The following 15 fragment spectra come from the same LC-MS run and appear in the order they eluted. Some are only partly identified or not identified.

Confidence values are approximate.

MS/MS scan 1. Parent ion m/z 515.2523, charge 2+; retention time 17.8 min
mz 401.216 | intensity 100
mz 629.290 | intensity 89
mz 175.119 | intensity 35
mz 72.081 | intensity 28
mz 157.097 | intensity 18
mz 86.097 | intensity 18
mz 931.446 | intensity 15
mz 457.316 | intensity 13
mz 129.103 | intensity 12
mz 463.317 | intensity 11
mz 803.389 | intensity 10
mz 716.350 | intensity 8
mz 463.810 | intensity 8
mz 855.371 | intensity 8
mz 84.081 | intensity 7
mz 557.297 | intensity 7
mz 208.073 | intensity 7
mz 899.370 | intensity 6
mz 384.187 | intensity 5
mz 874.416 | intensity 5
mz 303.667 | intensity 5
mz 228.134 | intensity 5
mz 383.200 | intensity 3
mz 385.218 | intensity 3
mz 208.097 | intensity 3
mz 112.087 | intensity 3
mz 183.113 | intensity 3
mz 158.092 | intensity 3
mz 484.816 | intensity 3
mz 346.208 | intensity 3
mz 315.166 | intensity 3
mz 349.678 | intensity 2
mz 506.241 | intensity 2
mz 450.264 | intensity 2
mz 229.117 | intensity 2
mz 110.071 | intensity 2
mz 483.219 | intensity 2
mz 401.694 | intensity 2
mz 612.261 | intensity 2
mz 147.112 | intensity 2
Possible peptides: no confident match
Observed mass: 1028.490 Da

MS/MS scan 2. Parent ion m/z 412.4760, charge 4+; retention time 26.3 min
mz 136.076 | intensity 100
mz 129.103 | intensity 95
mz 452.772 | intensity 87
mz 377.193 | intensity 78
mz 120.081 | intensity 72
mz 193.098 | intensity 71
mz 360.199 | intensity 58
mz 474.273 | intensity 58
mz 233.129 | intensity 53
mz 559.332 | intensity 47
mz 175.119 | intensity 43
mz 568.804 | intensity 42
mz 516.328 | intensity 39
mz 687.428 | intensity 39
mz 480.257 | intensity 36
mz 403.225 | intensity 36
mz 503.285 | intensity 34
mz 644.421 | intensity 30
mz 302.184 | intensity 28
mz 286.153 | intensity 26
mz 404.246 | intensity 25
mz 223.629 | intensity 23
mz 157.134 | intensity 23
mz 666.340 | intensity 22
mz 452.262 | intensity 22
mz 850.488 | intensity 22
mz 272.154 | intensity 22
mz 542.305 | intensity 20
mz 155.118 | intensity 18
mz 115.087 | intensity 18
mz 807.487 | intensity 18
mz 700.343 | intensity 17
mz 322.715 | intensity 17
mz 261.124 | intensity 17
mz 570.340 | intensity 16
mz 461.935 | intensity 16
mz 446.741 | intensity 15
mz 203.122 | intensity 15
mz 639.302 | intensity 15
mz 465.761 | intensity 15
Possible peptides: not identified
Observed mass: 1645.875 Da

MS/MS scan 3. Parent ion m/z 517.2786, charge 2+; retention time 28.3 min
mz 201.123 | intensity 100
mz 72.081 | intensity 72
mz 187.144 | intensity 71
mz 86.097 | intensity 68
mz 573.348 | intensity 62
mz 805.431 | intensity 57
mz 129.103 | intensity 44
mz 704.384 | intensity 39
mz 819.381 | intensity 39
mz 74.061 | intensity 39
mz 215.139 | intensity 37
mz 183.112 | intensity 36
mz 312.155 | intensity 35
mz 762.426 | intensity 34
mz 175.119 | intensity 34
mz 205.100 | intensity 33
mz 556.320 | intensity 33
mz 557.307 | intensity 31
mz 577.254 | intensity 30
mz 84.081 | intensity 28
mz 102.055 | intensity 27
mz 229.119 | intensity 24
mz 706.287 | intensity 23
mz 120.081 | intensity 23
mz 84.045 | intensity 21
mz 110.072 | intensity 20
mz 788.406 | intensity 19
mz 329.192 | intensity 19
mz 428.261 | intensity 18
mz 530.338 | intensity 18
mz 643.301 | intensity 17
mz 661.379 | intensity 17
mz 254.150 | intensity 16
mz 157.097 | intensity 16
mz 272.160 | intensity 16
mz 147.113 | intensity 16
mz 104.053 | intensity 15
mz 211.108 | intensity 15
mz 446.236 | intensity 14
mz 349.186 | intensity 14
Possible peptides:
#1 EVTMNIK(carb)R [0.90]
PTMs: carbamylation on K7
Chemical formula: C42H76N14O14S
Calculated monoisotopic mass: 1032.5386 Da
Observed mass: 1032.543 Da
Stretches of unproven order: E1-V2, N5-K7
Fragment matches: 175.119 = y1 | 573.348 = y4 | 704.384 = y5 | 805.431 = y6 | 229.119 = b2 | 329.192 = y2-NH3 | 556.320 = y4-NH3 | 788.406 = y6-NH3 | 211.108 = b2-H2O | 312.155 = b3-H2O | 102.055 = a1 | 201.123 = a2 | 72.081 = Imm-V | 74.061 = Imm-T | 84.045 = Imm-E-H2O | 86.097 = Imm-L/I | 104.053 = Imm-M

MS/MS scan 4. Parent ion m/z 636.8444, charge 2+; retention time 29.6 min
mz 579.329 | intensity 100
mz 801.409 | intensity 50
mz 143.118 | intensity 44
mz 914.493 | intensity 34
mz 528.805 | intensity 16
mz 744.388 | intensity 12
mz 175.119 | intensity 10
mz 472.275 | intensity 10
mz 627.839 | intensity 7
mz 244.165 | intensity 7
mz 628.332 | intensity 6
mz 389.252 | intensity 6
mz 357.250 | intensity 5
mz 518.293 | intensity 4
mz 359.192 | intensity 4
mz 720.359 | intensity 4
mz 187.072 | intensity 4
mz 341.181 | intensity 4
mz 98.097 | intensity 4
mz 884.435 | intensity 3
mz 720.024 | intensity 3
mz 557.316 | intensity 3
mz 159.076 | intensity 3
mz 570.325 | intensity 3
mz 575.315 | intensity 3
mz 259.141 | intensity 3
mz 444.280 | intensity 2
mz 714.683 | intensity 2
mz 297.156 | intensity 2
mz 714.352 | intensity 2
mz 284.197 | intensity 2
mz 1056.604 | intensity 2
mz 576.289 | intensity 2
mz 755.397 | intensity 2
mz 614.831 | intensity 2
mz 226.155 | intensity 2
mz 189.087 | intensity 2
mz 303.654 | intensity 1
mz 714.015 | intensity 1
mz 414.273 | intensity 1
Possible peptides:
#1 DTK(me)LGPEEITR [0.90]
PTMs: methylation on K3
Chemical formula: C54H93N15O20
Calculated monoisotopic mass: 1271.6721 Da
Observed mass: 1271.674 Da
Stretches of unproven order: P6-E7, I9-T10
Fragment matches: 175.119 = y1 | 389.252 = y3 | 518.293 = y4 | 744.388 = y6 | 801.409 = y7 | 914.493 = y8 | 1056.604 = y9 | 528.805 = y9(2+) | 579.329 = y10(2+) | 359.192 = b3 | 472.275 = b4 | 755.397 = b7 | 884.435 = b8 | 259.141 = y2-NH3 | 570.325 = y10-H2O(2+) | 341.181 = b3-H2O | 189.087 = a2 | 444.280 = a4 | 627.839 = prec-H2O(2+) | 628.332 = prec-NH3(2+) | 226.155 = internal TK(me)-H2O | 244.165 = internal TK(me) | 357.250 = internal TK(me)L | 414.273 = internal TK(me)LG

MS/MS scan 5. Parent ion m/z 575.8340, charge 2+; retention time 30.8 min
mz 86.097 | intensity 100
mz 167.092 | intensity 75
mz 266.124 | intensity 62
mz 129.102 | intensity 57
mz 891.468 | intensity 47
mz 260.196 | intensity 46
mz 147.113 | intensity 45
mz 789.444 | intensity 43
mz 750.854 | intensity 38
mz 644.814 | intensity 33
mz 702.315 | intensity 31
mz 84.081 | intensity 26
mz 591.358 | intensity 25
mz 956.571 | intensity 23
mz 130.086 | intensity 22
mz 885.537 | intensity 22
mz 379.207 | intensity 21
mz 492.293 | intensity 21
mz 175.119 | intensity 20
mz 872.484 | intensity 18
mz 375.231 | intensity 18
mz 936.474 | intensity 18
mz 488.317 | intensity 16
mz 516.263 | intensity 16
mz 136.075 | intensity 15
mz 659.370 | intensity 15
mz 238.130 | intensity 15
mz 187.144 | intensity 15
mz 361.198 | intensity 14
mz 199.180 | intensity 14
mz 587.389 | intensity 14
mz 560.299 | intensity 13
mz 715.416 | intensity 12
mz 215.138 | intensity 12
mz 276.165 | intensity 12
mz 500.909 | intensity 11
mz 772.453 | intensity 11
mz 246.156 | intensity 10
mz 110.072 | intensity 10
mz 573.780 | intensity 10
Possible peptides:
#1 H(cam)ALIVGGADLK [0.80]
#2 (cam)-HALIVGGADLK [0.10]
The doubt is over which residue is modified.
Observed mass: 1149.653 Da
Fragment matches for the leading candidate: 147.113 = y1 | 260.196 = y2 | 560.299 = y6 | 659.370 = y7 | 772.453 = y8 | 885.537 = y9 | 956.571 = y10 | 266.124 = b2 | 379.207 = b3 | 492.293 = b4 | 591.358 = b5 | 891.468 = b9 | 129.102 = y1-H2O | 130.086 = y1-NH3 | 361.198 = b3-H2O | 167.092 = a1 | 238.130 = a2 | 84.081 = Imm-K-NH3 | 86.097 = Imm-L/I | 110.072 = Imm-H

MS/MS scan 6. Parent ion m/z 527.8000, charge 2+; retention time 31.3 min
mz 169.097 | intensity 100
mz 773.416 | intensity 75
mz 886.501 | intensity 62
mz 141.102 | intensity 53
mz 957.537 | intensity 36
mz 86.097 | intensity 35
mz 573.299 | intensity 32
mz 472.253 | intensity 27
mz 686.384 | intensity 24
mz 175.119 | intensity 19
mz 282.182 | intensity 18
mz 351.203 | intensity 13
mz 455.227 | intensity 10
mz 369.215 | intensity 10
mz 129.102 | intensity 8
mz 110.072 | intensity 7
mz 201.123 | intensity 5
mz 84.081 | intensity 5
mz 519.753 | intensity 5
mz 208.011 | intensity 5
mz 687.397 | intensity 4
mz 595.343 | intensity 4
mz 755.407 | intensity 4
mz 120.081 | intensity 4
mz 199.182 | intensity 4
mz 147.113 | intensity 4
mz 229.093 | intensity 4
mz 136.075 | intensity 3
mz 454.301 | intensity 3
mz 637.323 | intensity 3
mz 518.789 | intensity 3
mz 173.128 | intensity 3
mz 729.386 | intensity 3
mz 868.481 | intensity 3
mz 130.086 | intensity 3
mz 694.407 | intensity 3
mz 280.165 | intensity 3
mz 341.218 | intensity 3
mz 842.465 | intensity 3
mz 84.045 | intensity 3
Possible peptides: no reliable match
Observed mass: 1053.585 Da

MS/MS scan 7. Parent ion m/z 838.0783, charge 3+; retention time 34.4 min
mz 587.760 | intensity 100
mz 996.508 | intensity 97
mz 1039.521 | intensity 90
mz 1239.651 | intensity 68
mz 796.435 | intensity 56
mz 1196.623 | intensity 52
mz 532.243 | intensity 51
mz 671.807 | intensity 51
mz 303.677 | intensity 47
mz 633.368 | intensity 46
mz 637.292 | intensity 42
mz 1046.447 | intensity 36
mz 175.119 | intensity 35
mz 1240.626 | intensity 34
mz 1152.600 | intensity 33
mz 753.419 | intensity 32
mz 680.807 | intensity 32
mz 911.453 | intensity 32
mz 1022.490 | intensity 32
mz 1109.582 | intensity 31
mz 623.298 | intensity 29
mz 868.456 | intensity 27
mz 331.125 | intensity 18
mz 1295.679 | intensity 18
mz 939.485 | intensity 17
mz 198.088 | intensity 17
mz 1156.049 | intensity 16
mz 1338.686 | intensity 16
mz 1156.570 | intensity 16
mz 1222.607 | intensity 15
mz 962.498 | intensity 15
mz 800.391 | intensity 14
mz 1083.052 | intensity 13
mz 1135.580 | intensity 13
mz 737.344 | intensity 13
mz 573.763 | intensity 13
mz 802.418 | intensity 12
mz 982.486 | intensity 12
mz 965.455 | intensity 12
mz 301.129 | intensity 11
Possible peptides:
#1 ASGDTDAKYHQVSLGADYSLSK(carb)R [0.85]
PTMs: carbamylation on K22
Chemical formula: C106H166N32O39
Calculated monoisotopic mass: 2511.1990 Da
Observed mass: 2511.213 Da
Stretches of unproven order: A1-D4, T5-Y9, S19-K22
Fragment matches: 175.119 = y1 | 633.368 = y5 | 796.435 = y6 | 911.453 = y7 | 982.486 = y8 | 1039.521 = y9 | 1152.600 = y10 | 1239.651 = y11 | 1338.686 = y12 | 802.418 = y14(2+) | 331.125 = b4 | 1046.447 = b10 | 587.760 = b11(2+) | 637.292 = b12(2+) | 680.807 = b13(2+) | 737.344 = b14(2+) | 965.455 = y8-NH3 | 1022.490 = y9-NH3 | 1135.580 = y10-NH3 | 1222.607 = y11-NH3 | 939.485 = y16-NH3(2+) | 1083.052 = y19-NH3(2+) | 198.088 = b3-H2O | 671.807 = b13-H2O(2+) | 301.129 = internal YH

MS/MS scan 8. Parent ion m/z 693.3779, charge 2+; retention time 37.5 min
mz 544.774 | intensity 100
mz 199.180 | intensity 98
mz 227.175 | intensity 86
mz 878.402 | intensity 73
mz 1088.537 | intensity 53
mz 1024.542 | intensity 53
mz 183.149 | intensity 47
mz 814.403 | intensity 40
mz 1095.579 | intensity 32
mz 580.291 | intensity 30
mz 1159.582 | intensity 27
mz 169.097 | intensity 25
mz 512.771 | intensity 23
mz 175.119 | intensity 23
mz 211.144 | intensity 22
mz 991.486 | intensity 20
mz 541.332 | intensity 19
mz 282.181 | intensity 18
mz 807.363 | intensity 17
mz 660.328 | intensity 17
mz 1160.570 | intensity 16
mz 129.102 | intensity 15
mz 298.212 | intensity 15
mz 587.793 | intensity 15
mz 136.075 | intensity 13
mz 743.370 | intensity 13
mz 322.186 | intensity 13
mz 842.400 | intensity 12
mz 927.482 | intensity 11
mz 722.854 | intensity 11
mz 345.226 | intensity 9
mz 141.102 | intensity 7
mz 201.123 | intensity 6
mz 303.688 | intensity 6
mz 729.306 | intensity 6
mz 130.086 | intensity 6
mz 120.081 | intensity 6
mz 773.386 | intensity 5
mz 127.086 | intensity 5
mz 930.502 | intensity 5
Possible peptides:
#1 LIAPIAM(ox)E(cam)EGLR [0.40]
#2 LIAPIAM(ox)EE(cam)GLR [0.35]
The doubt is over which residue is modified.
Observed mass: 1384.741 Da
Fragment matches for the leading candidate: 175.119 = y1 | 345.226 = y3 | 660.328 = y5 | 807.363 = y6 | 878.402 = y7 | 991.486 = y8 | 1088.537 = y9 | 544.774 = y9(2+) | 1159.582 = y10 | 580.291 = y10(2+) | 227.175 = b2 | 298.212 = b3 | 743.370 = y6-CH4SO | 814.403 = y7-CH4SO | 927.482 = y8-CH4SO | 1024.542 = y9-CH4SO | 512.771 = y9-CH4SO(2+) | 1095.579 = y10-CH4SO | 199.180 = a2 | 141.102 = internal AP-CO | 169.097 = internal AP | 183.149 = internal PI-CO | 211.144 = internal PI | 282.181 = internal IAP

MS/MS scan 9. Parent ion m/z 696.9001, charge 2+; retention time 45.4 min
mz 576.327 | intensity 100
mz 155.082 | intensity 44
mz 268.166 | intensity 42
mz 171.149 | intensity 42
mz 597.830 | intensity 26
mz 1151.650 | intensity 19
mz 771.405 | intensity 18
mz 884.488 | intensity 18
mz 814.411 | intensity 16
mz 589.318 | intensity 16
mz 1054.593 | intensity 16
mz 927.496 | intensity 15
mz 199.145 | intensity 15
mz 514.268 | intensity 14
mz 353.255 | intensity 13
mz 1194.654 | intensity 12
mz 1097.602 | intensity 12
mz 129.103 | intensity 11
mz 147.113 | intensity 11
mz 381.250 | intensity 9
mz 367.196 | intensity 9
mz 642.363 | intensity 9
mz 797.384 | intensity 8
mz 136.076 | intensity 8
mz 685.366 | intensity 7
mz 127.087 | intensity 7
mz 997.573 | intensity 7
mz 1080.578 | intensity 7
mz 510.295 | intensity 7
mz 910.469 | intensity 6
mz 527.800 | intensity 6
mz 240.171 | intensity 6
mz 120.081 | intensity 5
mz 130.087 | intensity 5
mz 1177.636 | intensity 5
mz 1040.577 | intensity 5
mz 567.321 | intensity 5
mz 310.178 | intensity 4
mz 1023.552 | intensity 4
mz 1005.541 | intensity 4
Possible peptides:
#1 VVPGLIEK(carb)FGYK [0.85]
PTMs: carbamylation on K8
Chemical formula: C67H105N15O17
Calculated monoisotopic mass: 1391.7813 Da
Observed mass: 1391.786 Da
Stretches of unproven order: none
Fragment matches: 147.113 = y1 | 310.178 = y2 | 367.196 = y3 | 514.268 = y4 | 685.366 = y5 | 814.411 = y6 | 927.496 = y7 | 1040.577 = y8 | 1097.602 = y9 | 1194.654 = y10 | 597.830 = y10(2+) | 199.145 = b2 | 129.103 = y1-H2O | 130.087 = y1-NH3 | 797.384 = y6-NH3 | 910.469 = y7-NH3 | 1023.552 = y8-NH3 | 1080.578 = y9-NH3 | 1177.636 = y10-NH3 | 589.318 = y10-NH3(2+) | 171.149 = a2 | 127.087 = internal PG-CO | 155.082 = internal PG | 268.166 = internal PGL | 381.250 = internal PGLI | 510.295 = internal PGLIE | 120.081 = Imm-F | 136.076 = Imm-Y

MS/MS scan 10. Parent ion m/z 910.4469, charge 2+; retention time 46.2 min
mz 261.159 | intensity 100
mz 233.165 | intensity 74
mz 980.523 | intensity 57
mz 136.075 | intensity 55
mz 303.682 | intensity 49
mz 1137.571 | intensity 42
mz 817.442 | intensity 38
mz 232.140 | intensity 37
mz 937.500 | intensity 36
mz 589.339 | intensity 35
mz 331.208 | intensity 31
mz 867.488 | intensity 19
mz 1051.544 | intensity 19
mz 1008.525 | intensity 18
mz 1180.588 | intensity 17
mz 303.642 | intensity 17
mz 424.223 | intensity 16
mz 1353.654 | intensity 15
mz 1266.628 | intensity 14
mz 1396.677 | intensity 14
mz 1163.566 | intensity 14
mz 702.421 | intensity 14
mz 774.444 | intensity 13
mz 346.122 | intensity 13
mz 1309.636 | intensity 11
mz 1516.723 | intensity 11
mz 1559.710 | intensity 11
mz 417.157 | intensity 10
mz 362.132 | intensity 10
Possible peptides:
#1 LFYSEEAYDLSK(carb)VGR [0.90]
PTMs: carbamylation on K12
Chemical formula: C82H122N20O27
Calculated monoisotopic mass: 1818.8788 Da
Observed mass: 1818.879 Da
Stretches of unproven order: L1-F2, S11-K12, G14-R15
Fragment matches: 232.140 = y2 | 331.208 = y3 | 589.339 = y5 | 702.421 = y6 | 817.442 = y7 | 980.523 = y8 | 1051.544 = y9 | 1180.588 = y10 | 1309.636 = y11 | 1396.677 = y12 | 1559.710 = y13 | 261.159 = b2 | 424.223 = b3 | 1163.566 = y10-NH3 | 233.165 = a2 | 346.122 = internal SEE | 417.157 = internal SEEA | 136.075 = Imm-Y

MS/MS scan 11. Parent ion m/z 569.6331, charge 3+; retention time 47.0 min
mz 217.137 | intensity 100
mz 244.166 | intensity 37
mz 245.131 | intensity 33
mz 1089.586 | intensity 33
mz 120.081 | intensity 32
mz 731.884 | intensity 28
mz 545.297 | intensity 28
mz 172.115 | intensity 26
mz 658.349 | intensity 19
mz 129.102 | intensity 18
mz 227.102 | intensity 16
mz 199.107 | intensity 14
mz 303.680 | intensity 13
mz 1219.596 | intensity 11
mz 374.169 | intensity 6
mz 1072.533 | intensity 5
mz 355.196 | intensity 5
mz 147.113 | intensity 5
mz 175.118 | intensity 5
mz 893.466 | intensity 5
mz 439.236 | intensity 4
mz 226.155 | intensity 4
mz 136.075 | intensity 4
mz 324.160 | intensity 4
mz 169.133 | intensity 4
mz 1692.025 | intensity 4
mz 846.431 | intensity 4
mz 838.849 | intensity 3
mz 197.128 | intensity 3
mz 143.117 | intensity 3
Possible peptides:
#1 MIFPEPVISQAVEPK + a sodium ion in place of a proton (+21.982 Da) (site open) [0.40]
Observed mass: 1705.877 Da
Fragment matches: 147.113 = y1 | 244.166 = y2 | 893.466 = y8 | 1089.586 = y10 | 545.297 = y10(2+) | 658.349 = y12(2+) | 439.236 = y12(3+) | 731.884 = y13(2+) | 245.131 = b2 | 129.102 = y1-H2O | 226.155 = y2-H2O | 217.137 = a2 | 169.133 = internal PV-CO | 197.128 = internal PV | 199.107 = internal PE-CO | 227.102 = internal PE | 374.169 = internal FPE | 120.081 = Imm-F

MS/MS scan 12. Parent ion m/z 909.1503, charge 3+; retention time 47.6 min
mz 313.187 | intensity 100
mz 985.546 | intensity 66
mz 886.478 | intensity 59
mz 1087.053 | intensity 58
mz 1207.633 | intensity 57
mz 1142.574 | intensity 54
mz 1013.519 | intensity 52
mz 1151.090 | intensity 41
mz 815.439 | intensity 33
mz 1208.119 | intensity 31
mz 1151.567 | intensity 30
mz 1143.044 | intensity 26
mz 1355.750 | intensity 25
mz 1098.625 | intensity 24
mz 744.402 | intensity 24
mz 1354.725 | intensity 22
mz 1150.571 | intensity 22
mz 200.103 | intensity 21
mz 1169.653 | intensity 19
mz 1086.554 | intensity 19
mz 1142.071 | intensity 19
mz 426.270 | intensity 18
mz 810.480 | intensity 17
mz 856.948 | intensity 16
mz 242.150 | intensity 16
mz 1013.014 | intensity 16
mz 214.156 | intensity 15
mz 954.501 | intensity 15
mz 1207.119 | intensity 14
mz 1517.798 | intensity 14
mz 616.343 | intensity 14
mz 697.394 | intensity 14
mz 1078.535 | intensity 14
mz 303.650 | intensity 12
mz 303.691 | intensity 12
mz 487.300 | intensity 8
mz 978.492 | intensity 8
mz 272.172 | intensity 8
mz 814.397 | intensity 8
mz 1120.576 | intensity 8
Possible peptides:
#1 IAQIQFAQNH(cam)YGQAIVAAQEALQR [0.70]
Observed mass: 2724.429 Da
Fragment matches: 487.300 = y4 | 616.343 = y5 | 744.402 = y6 | 815.439 = y7 | 886.478 = y8 | 985.546 = y9 | 1098.625 = y10 | 1169.653 = y11 | 1354.725 = y13 | 1517.798 = y14 | 1013.014 = y18(2+) | 1086.554 = y19(2+) | 1150.571 = y20(2+) | 1207.119 = y21(2+) | 313.187 = b3 | 426.270 = b4 | 814.397 = b14(2+) | 1142.071 = y20-NH3(2+) | 200.103 = internal AQ | 214.156 = internal QI-CO | 242.150 = internal QI

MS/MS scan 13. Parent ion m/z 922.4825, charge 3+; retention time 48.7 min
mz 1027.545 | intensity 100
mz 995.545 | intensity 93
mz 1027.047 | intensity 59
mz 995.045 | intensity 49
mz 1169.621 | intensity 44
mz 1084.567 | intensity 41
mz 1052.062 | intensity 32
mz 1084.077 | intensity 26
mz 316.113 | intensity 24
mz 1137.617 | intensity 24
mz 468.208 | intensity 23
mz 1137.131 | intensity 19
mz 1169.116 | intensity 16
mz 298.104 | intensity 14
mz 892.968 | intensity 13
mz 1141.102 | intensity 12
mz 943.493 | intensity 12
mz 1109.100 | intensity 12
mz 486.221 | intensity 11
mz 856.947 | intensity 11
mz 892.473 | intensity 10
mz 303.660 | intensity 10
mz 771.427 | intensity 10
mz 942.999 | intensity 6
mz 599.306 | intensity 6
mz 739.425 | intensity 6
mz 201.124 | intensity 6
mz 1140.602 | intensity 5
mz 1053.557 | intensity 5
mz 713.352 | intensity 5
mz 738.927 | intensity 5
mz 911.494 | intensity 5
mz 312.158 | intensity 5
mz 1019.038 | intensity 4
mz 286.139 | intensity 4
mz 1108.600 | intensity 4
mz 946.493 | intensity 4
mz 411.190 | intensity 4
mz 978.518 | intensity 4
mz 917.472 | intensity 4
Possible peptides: none found
Observed mass: 2764.426 Da

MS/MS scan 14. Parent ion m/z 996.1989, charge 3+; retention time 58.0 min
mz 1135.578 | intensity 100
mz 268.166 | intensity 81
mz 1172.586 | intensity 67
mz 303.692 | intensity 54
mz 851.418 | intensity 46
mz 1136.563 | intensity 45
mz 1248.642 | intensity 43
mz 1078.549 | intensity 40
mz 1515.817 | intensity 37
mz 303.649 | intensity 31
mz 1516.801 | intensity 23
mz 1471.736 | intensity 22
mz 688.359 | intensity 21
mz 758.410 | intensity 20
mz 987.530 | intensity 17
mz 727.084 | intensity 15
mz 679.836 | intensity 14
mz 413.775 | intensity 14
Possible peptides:
#1 PLTVGNYLENAWLPVALGGGLYADNQIK [0.90]
PTMs: none
Chemical formula: C138H212N34O40
Calculated monoisotopic mass: 2985.5600 Da
Observed mass: 2985.575 Da
Stretches of unproven order: P1-E9, N10-A11, W12-L13, P14-A16, G19-L21, A23-K28
Fragment matches: 688.359 = y6 | 851.418 = y7 | 1078.549 = y10 | 1135.578 = y11 | 1248.642 = y12 | 1515.817 = y15 | 758.410 = y15(2+) | 987.530 = b9 | 1172.586 = b11 | 1471.736 = b13 | 268.166 = internal PVA

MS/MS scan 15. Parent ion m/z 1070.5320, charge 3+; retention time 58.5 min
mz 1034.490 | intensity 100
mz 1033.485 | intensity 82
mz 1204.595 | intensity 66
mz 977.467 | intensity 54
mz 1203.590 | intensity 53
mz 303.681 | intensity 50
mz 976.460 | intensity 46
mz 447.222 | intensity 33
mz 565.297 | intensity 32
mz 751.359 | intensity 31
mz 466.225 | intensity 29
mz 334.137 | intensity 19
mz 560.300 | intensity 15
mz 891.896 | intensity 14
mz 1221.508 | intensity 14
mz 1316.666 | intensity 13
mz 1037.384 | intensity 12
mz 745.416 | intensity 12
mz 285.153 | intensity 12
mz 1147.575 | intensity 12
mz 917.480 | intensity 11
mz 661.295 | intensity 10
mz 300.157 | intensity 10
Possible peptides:
#1 FGELLGKPN(deam)GGGDAGFFDLLGLGPQGEVGFDK [0.80]
#2 FGELLGKPNGGGDAGFFDLLGLGPQGEVGFDK as its M+1 isotope [0.10]
Observed mass: 3208.574 Da
Fragment matches for the leading candidate: 466.225 = y4 | 565.297 = y5 | 751.359 = y7 | 976.460 = y9 | 1033.485 = y10 | 1203.590 = y12 | 1316.666 = y13 | 334.137 = b3 | 447.222 = b4 | 560.300 = b5 | 745.416 = b7 | 977.467 = y9 isotope | 1034.490 = y10 isotope | 1204.595 = y12 isotope

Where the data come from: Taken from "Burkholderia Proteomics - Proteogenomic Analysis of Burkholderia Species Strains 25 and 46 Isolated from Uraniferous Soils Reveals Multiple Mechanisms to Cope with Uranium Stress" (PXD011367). Species: Burkholderia sp. H5.7(2011). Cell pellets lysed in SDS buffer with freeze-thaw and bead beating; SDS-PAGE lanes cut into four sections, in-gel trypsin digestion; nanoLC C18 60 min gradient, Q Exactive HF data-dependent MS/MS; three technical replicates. Digestion enzyme: trypsin.